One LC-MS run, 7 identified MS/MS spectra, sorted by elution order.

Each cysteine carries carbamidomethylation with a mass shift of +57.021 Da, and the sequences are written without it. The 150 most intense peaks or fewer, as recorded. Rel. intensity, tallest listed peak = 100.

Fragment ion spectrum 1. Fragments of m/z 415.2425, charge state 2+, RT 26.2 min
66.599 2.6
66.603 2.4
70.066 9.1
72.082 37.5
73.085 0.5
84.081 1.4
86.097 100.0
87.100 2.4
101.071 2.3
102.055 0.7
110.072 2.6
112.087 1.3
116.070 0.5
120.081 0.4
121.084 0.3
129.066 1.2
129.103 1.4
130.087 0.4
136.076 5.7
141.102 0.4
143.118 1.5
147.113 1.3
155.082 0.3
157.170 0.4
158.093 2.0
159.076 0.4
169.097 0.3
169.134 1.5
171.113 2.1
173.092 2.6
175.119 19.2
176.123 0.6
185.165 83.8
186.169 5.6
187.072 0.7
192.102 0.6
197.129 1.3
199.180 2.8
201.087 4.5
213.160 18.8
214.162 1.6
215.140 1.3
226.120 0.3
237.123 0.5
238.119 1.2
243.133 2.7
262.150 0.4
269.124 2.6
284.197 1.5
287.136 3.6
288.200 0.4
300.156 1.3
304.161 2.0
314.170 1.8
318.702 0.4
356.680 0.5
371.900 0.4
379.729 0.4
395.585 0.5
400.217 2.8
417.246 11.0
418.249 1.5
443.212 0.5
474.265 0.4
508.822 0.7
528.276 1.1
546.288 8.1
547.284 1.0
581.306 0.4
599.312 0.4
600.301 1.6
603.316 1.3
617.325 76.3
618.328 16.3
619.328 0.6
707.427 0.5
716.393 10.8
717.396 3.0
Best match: LVAEIER (99%)
Fragment annotation:
- 72.082: V immonium
- 73.085: V immonium 13C
- 86.097: L/I immonium
- 87.100: L/I immonium 13C
- 102.055: E immonium
- 112.087: R-NH3 immonium
- 143.118: int(VA-CO)
- 158.093: y1-NH3
- 171.113: int(VA)
- 173.092: int(AE-CO)
- 175.119: y1
- 176.123: y1 13C
- 185.165: a2
- 186.169: a2 13C
- 201.087: int(AE)
- 213.160: b2
- 214.162: b2 13C
- 215.140: int(EI-CO)
- 243.133: int(EI)
- 284.197: b3
- 287.136: y2-NH3
- 300.156: int(VAE)
- 304.161: y2
- 314.170: int(AEI)
- 400.217: y3-NH3
- 417.246: y3
- 418.249: y3 13C
- 443.212: int(AEIE)
- 528.276: y4-H2O
- 546.288: y4
- 599.312: y5-H2O
- 600.301: y5-NH3
- 617.325: y5
- 618.328: y5 13C
- 619.328: y5 13C2
- 716.393: y6
- 717.396: y6 13C

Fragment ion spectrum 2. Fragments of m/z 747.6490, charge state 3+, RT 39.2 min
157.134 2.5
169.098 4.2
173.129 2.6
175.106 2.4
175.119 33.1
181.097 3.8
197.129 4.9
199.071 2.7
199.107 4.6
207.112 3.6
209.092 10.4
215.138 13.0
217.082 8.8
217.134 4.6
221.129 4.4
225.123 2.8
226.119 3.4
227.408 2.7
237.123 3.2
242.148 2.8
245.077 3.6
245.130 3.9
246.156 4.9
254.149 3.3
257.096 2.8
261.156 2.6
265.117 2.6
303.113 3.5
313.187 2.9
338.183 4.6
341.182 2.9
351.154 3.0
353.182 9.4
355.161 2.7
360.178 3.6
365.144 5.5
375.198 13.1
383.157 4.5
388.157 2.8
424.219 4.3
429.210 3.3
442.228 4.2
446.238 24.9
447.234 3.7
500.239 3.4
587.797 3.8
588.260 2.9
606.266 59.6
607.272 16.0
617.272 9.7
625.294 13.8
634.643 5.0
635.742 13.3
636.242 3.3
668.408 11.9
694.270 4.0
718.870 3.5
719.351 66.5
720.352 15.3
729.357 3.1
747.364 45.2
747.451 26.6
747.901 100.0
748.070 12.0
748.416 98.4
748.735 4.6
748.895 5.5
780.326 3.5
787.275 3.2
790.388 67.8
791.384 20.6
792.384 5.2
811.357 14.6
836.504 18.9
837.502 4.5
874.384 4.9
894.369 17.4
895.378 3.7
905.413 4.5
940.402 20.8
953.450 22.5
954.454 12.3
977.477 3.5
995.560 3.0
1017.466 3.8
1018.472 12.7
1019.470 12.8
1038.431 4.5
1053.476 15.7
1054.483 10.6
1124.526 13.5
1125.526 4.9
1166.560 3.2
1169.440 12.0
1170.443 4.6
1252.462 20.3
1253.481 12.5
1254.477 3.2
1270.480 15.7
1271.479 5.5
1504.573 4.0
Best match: EPSSPHYNCDTYALCAAER (90%)
Fragment annotation:
- 175.119: y1
- 199.071: int(DT-H2O)
- 199.107: a2
- 209.092: b2-H2O
- 217.082: int(DT)
- 237.123: int(TY-CO)
- 265.117: int(TY)
- 303.113: int(CAA)
- 360.178: y6++
- 375.198: y3
- 383.157: b4-H2O
- 429.210: y4-NH3
- 446.238: y4
- 588.260: y5-H2O
- 606.266: y5
- 607.272: y5 13C
- 617.272: b6-H2O
- 635.742: b11-H2O++
- 636.242: b11-H2O++ 13C
- 719.351: y6
- 720.352: y6 13C
- 780.326: b7-H2O
- 790.388: y7
- 791.384: y7 13C
- 792.384: y7 13C2
- 894.369: b8-H2O
- 895.378: b8-H2O 13C
- 953.450: y8
- 954.454: y8 13C
- 1169.440: b10-H2O
- 1170.443: b10-H2O 13C
- 1270.480: b11-H2O
- 1271.479: b11-H2O 13C
- 1504.573: b13-H2O
Likely also present: ELQALESQEEYR [z=2] - y2 338.183, b4 442.228, y6 811.357, y7 940.402, y9 1124.526

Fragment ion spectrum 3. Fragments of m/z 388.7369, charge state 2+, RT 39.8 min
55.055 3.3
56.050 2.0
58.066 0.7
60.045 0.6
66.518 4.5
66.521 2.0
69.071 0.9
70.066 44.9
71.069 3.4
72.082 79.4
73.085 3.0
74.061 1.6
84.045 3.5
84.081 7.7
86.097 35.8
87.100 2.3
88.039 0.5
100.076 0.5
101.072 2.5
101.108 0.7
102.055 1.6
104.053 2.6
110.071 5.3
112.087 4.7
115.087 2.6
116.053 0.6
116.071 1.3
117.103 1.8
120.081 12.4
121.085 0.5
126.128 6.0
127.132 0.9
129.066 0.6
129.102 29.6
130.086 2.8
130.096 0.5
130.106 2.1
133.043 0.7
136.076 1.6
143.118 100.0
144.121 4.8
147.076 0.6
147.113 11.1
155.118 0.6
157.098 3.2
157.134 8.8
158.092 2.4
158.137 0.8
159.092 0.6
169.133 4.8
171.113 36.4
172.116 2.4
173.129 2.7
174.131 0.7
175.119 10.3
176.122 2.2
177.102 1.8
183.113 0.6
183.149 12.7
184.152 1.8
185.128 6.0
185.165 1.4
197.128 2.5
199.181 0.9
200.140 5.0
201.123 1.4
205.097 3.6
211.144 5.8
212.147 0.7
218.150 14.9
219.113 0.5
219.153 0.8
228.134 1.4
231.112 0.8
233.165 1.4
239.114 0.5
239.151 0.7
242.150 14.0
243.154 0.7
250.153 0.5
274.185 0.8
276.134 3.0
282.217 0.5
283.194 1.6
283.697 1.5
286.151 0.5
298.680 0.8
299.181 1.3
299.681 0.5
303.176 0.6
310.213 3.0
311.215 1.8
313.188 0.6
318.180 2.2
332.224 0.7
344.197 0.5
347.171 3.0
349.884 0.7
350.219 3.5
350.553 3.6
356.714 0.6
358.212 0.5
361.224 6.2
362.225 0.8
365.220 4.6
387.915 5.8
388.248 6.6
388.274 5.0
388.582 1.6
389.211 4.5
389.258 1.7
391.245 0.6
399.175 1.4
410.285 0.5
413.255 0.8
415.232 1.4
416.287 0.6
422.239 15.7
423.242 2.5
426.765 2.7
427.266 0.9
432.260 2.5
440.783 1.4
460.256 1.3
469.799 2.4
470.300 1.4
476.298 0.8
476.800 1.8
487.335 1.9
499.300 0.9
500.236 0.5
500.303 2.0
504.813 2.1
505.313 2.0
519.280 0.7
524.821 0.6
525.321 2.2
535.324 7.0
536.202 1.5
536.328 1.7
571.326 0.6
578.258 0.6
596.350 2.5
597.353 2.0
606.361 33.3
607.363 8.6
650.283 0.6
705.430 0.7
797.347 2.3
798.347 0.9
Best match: AVALGFAK (99%)
Fragment annotation:
- 72.082: V immonium
- 73.085: V immonium 13C
- 84.081: K-NH3 immonium
- 86.097: L/I immonium
- 87.100: L/I immonium 13C
- 101.108: K immonium
- 120.081: F immonium
- 121.085: F immonium 13C
- 129.102: y1-H2O
- 130.086: y1-NH3
- 130.106: y1-H2O 13C
- 143.118: a2
- 144.121: a2 13C
- 147.113: y1
- 157.134: int(AL-CO)
- 158.137: int(AL-CO) 13C
- 171.113: b2
- 172.116: b2 13C
- 177.102: int(GF-CO)
- 185.128: int(AL)
- 200.140: y2-H2O
- 201.123: y2-NH3
- 205.097: int(GF)
- 218.150: y2
- 219.113: int(FA)
- 219.153: y2 13C
- 242.150: b3
- 243.154: b3 13C
- 276.134: int(GFA)
- 318.180: int(LGF)
- 365.220: y3
- 422.239: y4
- 423.242: y4 13C
- 535.324: y5
- 536.328: y5 13C
- 606.361: y6
- 607.363: y6 13C
- 705.430: y7

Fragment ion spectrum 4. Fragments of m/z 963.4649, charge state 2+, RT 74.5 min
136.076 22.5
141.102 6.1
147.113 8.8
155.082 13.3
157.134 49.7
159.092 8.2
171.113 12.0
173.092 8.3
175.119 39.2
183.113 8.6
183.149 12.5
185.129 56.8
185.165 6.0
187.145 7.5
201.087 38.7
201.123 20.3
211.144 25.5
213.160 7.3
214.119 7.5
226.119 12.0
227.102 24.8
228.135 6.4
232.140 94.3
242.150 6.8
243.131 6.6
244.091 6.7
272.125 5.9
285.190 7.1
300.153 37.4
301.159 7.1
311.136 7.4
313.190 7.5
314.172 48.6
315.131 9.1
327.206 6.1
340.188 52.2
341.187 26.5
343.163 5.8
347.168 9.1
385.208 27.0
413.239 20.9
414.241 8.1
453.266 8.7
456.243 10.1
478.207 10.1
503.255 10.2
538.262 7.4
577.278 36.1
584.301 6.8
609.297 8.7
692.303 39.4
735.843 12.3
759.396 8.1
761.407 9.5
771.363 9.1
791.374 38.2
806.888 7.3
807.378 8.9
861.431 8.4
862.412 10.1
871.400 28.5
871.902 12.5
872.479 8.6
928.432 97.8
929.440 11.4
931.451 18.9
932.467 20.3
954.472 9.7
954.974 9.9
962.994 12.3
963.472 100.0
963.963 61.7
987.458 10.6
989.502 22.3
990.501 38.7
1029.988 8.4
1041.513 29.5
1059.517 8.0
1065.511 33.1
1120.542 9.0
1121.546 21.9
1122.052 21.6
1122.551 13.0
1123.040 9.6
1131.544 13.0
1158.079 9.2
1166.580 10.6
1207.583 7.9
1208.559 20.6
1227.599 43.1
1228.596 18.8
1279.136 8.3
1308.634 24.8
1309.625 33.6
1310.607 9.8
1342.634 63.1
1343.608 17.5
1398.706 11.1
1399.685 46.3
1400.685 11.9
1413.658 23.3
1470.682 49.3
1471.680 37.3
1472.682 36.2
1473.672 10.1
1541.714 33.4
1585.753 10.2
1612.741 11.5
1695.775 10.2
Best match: AIEAAGADWIHVDVMDGR (99%)
Fragment annotation:
- 157.134: a2
- 159.092: W immonium
- 173.092: int(EA-CO)
- 175.119: y1
- 185.129: b2
- 201.087: int(EA)
- 232.140: y2
- 244.091: int(GAD)
- 272.125: int(EAA)
- 314.172: b3
- 315.131: int(AGAD)
- 347.168: y3
- 385.208: b4
- 456.243: b5
- 478.207: y4
- 577.278: y5
- 584.301: b7
- 692.303: y6
- 735.843: y13++
- 771.363: y14++
- 791.374: y7
- 806.888: y15++
- 871.400: y16++
- 871.902: y16++ 13C
- 928.432: y8
- 929.440: y8 13C
- 1041.513: y9
- 1227.599: y10
- 1228.596: y10 13C
- 1342.634: y11
- 1413.658: y12
- 1470.682: y13
- 1541.714: y14
- 1612.741: y15
Likely also present: LPEIYTSMGATAENIASR [z=2] - b2 211.144, b3 340.188, y10 989.502, y11 1120.542, y14 1471.680

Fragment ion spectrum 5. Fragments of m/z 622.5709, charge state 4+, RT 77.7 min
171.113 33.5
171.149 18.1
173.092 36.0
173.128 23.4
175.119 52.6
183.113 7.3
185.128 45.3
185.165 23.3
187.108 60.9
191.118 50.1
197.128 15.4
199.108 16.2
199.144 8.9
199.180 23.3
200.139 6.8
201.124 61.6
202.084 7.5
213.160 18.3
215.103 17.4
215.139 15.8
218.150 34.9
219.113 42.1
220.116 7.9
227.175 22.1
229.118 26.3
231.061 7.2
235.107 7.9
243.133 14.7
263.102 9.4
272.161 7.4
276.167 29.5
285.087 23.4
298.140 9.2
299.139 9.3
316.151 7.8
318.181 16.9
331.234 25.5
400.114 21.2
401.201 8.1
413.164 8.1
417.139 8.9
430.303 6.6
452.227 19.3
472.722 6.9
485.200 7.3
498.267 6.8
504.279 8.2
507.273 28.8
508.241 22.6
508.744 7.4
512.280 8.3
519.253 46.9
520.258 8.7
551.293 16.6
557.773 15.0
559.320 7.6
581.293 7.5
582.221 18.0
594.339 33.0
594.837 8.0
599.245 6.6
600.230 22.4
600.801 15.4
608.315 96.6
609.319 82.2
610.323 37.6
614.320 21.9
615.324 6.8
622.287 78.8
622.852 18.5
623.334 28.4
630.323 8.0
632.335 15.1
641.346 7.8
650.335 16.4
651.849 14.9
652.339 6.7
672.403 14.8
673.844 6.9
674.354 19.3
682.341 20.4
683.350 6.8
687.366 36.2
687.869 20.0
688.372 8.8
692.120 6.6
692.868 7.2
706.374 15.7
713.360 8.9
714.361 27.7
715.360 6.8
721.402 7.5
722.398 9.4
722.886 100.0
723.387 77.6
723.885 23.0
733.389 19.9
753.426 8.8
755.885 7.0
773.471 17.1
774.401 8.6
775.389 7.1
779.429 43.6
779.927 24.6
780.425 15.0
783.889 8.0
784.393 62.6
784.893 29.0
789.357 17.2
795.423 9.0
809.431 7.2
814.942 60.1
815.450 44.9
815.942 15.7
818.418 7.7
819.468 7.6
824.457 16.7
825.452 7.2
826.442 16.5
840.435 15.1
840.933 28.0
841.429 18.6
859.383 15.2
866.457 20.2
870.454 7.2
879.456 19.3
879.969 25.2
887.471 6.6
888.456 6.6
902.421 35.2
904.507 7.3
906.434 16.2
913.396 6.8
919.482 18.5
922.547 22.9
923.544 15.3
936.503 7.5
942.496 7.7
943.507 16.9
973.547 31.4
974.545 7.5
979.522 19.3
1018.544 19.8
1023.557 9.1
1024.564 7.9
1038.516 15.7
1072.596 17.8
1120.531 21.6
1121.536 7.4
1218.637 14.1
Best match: WDDLSLEAIAADHQHNLQVLAK (98%)
Fragment annotation:
- 200.139: y2-H2O
- 201.124: y2-NH3
- 218.150: y2
- 298.140: int(DLS-H2O)
- 316.151: int(DLS)
- 331.234: y3
- 401.201: int(SLEA)
- 417.139: b3
- 430.303: y4
- 594.339: y10++
- 594.837: y10++ 13C
- 599.245: b5-H2O
- 651.849: y11++
- 687.366: y12++
- 687.869: y12++ 13C
- 688.372: y12++ 13C2
- 722.886: y13++
- 723.387: y13++ 13C
- 723.885: y13++ 13C2
- 779.429: y14++
- 779.927: y14++ 13C
- 780.425: y14++ 13C2
- 814.942: y15++
- 815.450: y15++ 13C
- 859.383: b7
- 870.454: y16-H2O++
- 922.547: y8
- 923.544: y8 13C
- 979.522: y18++
Likely also present: TPWINTIDSNIGVNYR [z=3] - y1 175.119, b2 199.108, y3 452.227, y4 551.293, y5 608.315, b6 713.360, y6 721.402, b7 826.442

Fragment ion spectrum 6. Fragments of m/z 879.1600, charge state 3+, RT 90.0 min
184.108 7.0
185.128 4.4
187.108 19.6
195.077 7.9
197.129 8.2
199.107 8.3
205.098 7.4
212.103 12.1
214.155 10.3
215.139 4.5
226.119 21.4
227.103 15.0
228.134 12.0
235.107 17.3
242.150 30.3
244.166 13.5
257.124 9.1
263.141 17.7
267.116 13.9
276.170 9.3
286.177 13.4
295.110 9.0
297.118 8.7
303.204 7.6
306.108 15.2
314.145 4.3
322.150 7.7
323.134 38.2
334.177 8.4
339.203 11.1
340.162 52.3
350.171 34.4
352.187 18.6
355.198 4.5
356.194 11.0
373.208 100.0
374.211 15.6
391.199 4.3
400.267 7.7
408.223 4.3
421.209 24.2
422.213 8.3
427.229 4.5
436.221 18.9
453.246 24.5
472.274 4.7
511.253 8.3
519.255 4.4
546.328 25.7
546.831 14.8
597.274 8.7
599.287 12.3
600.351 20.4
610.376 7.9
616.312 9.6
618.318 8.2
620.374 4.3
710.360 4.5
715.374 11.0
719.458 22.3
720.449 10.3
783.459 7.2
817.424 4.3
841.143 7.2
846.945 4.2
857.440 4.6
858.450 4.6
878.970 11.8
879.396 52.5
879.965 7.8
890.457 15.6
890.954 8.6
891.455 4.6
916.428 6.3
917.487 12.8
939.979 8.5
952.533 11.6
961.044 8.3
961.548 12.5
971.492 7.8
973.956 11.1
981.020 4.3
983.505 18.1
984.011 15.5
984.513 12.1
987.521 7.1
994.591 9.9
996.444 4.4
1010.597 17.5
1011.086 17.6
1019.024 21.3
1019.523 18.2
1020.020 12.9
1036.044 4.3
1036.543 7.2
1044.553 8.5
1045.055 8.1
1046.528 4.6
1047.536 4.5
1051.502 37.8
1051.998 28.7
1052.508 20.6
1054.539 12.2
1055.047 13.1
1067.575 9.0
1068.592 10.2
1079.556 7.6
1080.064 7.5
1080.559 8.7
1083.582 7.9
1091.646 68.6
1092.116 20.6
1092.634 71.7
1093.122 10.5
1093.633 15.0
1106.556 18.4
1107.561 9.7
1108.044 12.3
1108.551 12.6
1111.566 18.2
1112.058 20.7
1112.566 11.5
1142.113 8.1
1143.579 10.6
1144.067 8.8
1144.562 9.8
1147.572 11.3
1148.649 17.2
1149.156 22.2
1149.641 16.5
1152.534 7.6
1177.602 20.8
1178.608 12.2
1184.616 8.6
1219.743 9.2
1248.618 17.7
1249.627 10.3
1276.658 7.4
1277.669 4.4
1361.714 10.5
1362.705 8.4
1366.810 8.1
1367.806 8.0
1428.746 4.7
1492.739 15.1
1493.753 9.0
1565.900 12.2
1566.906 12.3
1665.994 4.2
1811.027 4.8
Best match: NPQLYVQQVGAAFKPPLALGAVPEK (99%)
Fragment annotation:
- 184.108: a2
- 187.108: y3++
- 195.077: b2-NH3
- 212.103: b2
- 228.134: int(VGA)
- 242.150: int(ALG)
- 322.150: b3-H2O
- 323.134: b3-NH3
- 339.203: int(PQL)
- 340.162: b3
- 355.198: y3-H2O
- 356.194: int(VQQ)
- 373.208: y3
- 374.211: y3 13C
- 391.199: int(YVQ)
- 436.221: b4-NH3
- 453.246: b4
- 472.274: y4
- 519.255: int(YVQQ)
- 546.328: y11++
- 546.831: y11++ 13C
- 599.287: b5-NH3
- 610.376: y12++
- 616.312: b5
- 715.374: b6
- 783.459: y16++
- 841.143: y24+++
- 952.533: y19-NH3++
- 961.044: y19++
- 961.548: y19++ 13C
- 971.492: b8
- 994.591: y10
- 1010.597: y20++
- 1091.646: y11
- 1092.116: y21++
- 1148.649: y22++
- 1149.156: y22++ 13C
- 1219.743: y12
- 1366.810: y13
- 1367.806: y13 13C
- 1565.900: y16
- 1566.906: y16 13C
Likely also present: SVYAIGVDSDQSHVAPDAILTSMMK [z=3] - b3 350.171, b4 421.209, y5 597.274, y6 710.360, y10 1106.556, y11 1177.602, y12 1276.658

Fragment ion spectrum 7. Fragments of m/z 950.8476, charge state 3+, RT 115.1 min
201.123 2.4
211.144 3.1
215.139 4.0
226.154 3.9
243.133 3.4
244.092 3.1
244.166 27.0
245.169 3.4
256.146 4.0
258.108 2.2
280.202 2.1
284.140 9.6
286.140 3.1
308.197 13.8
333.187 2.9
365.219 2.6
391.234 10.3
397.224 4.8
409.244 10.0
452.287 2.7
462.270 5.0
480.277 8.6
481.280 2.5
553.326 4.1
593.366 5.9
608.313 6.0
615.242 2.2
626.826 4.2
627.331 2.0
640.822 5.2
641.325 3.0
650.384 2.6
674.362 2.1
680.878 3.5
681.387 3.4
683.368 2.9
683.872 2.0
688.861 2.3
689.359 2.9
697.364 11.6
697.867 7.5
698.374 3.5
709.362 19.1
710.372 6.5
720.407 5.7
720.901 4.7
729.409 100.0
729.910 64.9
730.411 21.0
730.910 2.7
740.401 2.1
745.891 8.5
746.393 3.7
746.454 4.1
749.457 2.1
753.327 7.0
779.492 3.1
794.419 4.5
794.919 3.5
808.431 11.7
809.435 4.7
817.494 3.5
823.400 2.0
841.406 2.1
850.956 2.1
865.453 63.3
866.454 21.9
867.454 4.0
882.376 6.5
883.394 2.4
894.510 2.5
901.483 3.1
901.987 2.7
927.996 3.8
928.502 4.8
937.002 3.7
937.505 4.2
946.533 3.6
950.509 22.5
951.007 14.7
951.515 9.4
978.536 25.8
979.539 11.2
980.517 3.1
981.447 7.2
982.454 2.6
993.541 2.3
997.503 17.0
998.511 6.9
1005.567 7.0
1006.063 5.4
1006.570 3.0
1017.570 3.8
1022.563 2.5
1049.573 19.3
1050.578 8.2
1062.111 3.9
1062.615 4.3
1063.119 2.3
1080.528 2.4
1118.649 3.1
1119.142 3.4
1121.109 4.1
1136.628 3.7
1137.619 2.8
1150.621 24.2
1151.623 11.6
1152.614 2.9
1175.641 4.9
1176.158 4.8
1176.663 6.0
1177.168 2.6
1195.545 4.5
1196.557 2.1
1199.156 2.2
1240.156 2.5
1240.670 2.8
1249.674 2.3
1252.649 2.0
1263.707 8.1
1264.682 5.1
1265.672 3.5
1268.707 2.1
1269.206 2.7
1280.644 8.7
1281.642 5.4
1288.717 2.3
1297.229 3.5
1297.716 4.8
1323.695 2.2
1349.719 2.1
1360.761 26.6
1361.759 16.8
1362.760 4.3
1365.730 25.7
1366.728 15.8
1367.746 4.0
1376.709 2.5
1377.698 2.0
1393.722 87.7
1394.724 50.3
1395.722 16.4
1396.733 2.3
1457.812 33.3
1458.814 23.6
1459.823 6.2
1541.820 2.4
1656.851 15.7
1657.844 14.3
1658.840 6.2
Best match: AGEGGQDLLRPWLPPLTALGVTQFSAR (99%)
Fragment annotation:
- 201.123: int(VT)
- 211.144: int(LP)
- 215.139: int(LT)
- 244.092: int(QD)
- 256.146: int(PW-CO)
- 258.108: b3
- 284.140: int(PW)
- 308.197: int(LPP)
- 333.187: y3
- 397.224: int(PWL)
- 409.244: int(PPLT)
- 553.326: int(LRPW)
- 593.366: int(PPLTAL)
- 608.313: y5
- 615.242: b7
- 640.822: b12++
- 641.325: b12++ 13C
- 680.878: y13++
- 697.364: b13++
- 697.867: b13++ 13C
- 698.374: b13++ 13C2
- 709.362: y6
- 720.407: y14-H2O++
- 729.409: y14++
- 729.910: y14++ 13C
- 730.411: y14++ 13C2
- 730.910: y14++ 13C3
- 745.891: b14++
- 746.393: b14++ 13C
- 794.419: b15++
- 794.919: b15++ 13C
- 808.431: y7
- 809.435: y7 13C
- 823.400: b9-H2O
- 841.406: b9
- 850.956: b16++
- 865.453: y8
- 866.454: y8 13C
- 867.454: y8 13C2
- 901.483: b17++
- 901.987: b17++ 13C
- 927.996: b18-H2O++
- 928.502: b18-H2O++ 13C
- 937.002: b18++
- 937.505: b18++ 13C
- 978.536: y9
- 979.539: y9 13C
- 993.541: b19++
- 997.503: b10
- 998.511: b10 13C
- 1005.567: y18++
- 1006.063: y18++ 13C
- 1006.570: y18++ 13C2
- 1049.573: y10
- 1050.578: y10 13C
- 1062.111: y19++
- 1062.615: y19++ 13C
- 1063.119: y19++ 13C2
- 1118.649: y20++
- 1119.142: y20++ 13C
- 1150.621: y11
- 1151.623: y11 13C
- 1176.158: y21++
- 1176.663: y21++ 13C
- 1177.168: y21++ 13C2
- 1252.649: a12
- 1263.707: y12
- 1268.707: y23++
- 1269.206: y23++ 13C
- 1280.644: b12
- 1281.642: b12 13C
- 1297.229: y24++
- 1360.761: y13
- 1361.759: y13 13C
- 1362.760: y13 13C2
- 1365.730: a13
- 1366.728: a13 13C
- 1376.709: b13-NH3
- 1393.722: b13
- 1394.724: b13 13C
- 1395.722: b13 13C2
- 1396.733: b13 13C3
- 1457.812: y14
- 1458.814: y14 13C
- 1459.823: y14 13C2

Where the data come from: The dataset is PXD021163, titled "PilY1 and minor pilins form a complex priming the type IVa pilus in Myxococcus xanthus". This sample is of Myxococcus xanthus DK 1622 origin. Experimental condition: strain: DK1622 derivative. Protease used: trypsin. The spectra were recorded on Q Exactive.